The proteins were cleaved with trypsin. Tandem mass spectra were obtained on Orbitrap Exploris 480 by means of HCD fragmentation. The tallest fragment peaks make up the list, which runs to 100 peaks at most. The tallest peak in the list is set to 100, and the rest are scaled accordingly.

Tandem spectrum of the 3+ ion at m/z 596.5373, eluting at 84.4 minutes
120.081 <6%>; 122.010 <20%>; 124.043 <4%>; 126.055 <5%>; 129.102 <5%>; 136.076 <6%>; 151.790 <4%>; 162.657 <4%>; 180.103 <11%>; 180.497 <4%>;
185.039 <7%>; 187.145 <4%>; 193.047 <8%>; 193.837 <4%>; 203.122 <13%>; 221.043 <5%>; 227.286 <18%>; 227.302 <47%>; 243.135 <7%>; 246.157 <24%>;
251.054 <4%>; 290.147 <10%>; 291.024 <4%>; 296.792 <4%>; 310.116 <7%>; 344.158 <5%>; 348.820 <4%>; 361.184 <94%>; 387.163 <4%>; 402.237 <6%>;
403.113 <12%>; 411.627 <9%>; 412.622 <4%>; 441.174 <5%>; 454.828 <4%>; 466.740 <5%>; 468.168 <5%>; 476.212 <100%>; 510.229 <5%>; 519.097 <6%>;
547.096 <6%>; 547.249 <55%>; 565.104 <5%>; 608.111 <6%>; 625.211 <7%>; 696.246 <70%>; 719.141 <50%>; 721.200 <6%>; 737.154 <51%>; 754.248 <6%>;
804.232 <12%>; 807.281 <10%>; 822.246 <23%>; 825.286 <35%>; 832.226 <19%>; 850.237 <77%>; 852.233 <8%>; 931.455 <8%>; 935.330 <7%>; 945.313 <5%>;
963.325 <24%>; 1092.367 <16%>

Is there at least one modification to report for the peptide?
Yes, it has methylthio (MMTS) blocking on C2, methylthio (MMTS) blocking on C3 and methylthio (MMTS) blocking on C10.

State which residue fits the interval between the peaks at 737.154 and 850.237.
The match is leucine or isoleucine (L/I): gap 113.083, residue mass 113.084.

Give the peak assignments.
246.157 is y2 +RA | 361.184 is y3 +D | 476.212 is y4 +D | 547.249 is y5 +A | 696.246 is y6 +C(+45.99) | 825.286 is y7 +E | 565.104 is b4 | 737.154 is b6 +GD | 850.237 is b7 +L | 963.325 is b8 +L | 1092.367 is b9 +E | 344.158 is y3-NH3 | 807.281 is y7-H2O | 547.096 is b4-H2O | 719.141 is b6-H2O | 832.226 is b7-H2O | 945.313 is b8-H2O | 251.054 is a2 | 822.246 is a7 | 935.330 is a8 | 193.047 is C(+45.99)A-CO internal | 221.043 is C(+45.99)A internal | 243.135 is LE internal | 310.116 is HGD internal | 387.163 is DDR internal

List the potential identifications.
EC(+45.99)C(+45.99)HGDLLEC(+45.99)ADDRA
Match confidence: 99%

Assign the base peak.
The identity of the m/z 476.212 peak is y4: the last 4 residues (DDRA), charge 1+.

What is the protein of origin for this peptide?
Albumin (ALB, P02769, Bos taurus), residues 267 to 281 (other genes whose proteins hold it: 1).